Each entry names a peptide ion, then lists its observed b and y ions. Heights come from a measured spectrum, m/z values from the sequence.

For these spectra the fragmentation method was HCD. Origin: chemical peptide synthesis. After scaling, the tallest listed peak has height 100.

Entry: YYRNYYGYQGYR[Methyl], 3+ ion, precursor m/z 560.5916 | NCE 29
1) 189.135 <14> y1
2) 269.143 <4> y4++
3) 299.143 <13> b4++
4) 327.134 <1> b2
5) 350.674 <8> y5++
6) 352.198 <6> y2
7) 380.674 <7> b5++
8) 409.219 <85> y3
9) 460.717 <1> y7++
10) 483.235 <4> b3
11) 490.717 <3> b7++
12) 537.278 <80> y4
13) 597.278 <16> b4
14) 677.320 <16> y10++
15) 700.341 <28> y5
16) 757.363 <100> y6
17) 758.852 <21> y11++
18) 760.341 <51> b5
19) 920.426 <10> y7
20) 923.405 <23> b6
21) 980.426 <67> b7
22) 1143.489 <15> b8

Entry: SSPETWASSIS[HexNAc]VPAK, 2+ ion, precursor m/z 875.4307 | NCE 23
1) 147.113 <3> y1
2) 175.071 <2> b2
3) 315.203 <82> y3
4) 401.167 <14> b4
5) 414.271 <12> y4
6) 502.214 <15> b5
7) 688.294 <21> b6
8) 704.383 <25> y5
9) 759.331 <24> b7
10) 788.399 <100> y13++
11) 817.467 <11> y6
12) 846.363 <13> b8
13) 904.499 <23> y7
14) 991.531 <63> y8
15) 1062.568 <65> y9
16) 1248.647 <33> y10
17) 1349.695 <16> y11

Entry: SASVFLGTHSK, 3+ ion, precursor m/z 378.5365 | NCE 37
1) 147.113 <20> y1
2) 159.076 <100> b2
3) 234.145 <30> y2
4) 246.108 <17> b3
5) 371.204 <66> y3
6) 472.251 <11> y4
7) 529.273 <87> y5
8) 642.357 <50> y6
9) 789.425 <26> y7

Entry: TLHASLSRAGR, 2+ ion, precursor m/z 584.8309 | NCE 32
1) 175.119 <27> y1
2) 352.198 <36> b3
3) 477.765 <100> y9++
4) 534.307 <9> y10++
5) 746.427 <18> y7
6) 817.464 <18> y8

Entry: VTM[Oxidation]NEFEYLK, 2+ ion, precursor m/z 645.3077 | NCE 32
1) 147.113 <51> y1
2) 201.123 <39> b2
3) 260.197 <32> y2
4) 348.159 <3> b3
5) 423.260 <41> y3
6) 462.202 <3> b4
7) 545.250 <26> y8++
8) 552.303 <29> y4
9) 591.244 <7> b5
10) 595.774 <39> y9++
11) 699.371 <55> y5
12) 738.313 <2> b6
13) 828.414 <29> y6
14) 867.355 <5> b7
15) 942.457 <100> y7
16) 1089.492 <46> y8
17) 1190.540 <18> y9

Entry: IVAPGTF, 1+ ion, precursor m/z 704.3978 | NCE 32
1) 166.086 <5> y1
2) 213.160 <15> b2
3) 267.134 <21> y2
4) 284.197 <4> b3
5) 324.155 <8> y3
6) 421.208 <100> y4
7) 492.245 <31> y5

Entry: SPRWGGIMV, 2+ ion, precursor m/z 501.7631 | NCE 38
1) 118.086 <36> y1
2) 185.092 <3> b2
3) 249.127 <31> y2
4) 321.161 <1> b6++
5) 341.193 <13> b3
6) 527.273 <2> b4
7) 584.294 <4> b5
8) 641.315 <100> b6
9) 754.399 <86> b7
10) 818.434 <2> y7
11) 885.440 <13> b8

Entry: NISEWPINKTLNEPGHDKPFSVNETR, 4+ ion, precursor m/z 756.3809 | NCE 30
1) 175.119 <7> y1
2) 228.134 <41> b2
3) 276.167 <13> y2
4) 315.166 <6> b3
5) 444.209 <6> b4
6) 495.248 <5> y13+++
7) 519.252 <2> y4
8) 539.288 <2> y9++
9) 630.288 <3> b5
10) 665.331 <7> y11++
11) 705.353 <7> y6
12) 728.366 <12> y19+++
13) 742.368 <50> y13++
14) 798.412 <68> y21+++
15) 806.889 <3> y14++
16) 852.421 <3> y7
17) 860.438 <41> y22+++
18) 863.911 <12> y15++
19) 903.452 <3> y23+++
20) 920.453 <11> y16++
21) 932.463 <100> y24+++
22) 949.474 <32> y8
23) 970.977 <15> y17++
24) 973.474 <10> b17++
25) 1035.024 <7> y18++
26) 1077.569 <9> y9
27) 1092.046 <8> y19++
28) 1148.588 <2> y20++
29) 1197.114 <15> y21++

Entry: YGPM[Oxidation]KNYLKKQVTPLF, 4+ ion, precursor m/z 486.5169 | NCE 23
1) 166.086 <100> y1
2) 221.092 <3> b2
3) 279.170 <1> y2
4) 435.694 <2> b7++
5) 492.236 <2> b8++
6) 523.282 <6> b13+++
7) 555.632 <21> b14+++
8) 593.327 <71> b15+++
9) 593.999 <44> y15+++
10) 784.419 <3> b13++

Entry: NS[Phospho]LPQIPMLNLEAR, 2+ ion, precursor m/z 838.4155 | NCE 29
1) 175.119 <3> y1
2) 246.156 <2> y2
3) 282.049 <2> b2
4) 375.199 <2> y3
5) 395.133 <2> b3
6) 472.255 <1> y8++
7) 528.797 <2> y9++
8) 602.326 <4> y5
9) 620.244 <2> b5
10) 641.353 <30> y11++
11) 697.895 <3> y12++
12) 715.410 <3> y6
13) 733.328 <2> b6
14) 846.450 <2> y7
15) 943.503 <100> y8
16) 1056.587 <11> y9
17) 1184.646 <4> y10
18) 1281.698 <50> y11

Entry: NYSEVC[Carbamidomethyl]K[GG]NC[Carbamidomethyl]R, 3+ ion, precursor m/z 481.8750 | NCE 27
1) 175.119 <11> y1
2) 278.114 <21> b2
3) 335.150 <27> y2
4) 346.169 <25> y4++
5) 426.184 <63> y5++
6) 449.193 <65> y3
7) 475.718 <79> y6++
8) 540.240 <26> y7++
9) 555.238 <15> b8++
10) 583.756 <100> y8++
11) 665.287 <30> y9++
12) 691.330 <42> y4
13) 851.361 <68> y5
14) 950.430 <31> y6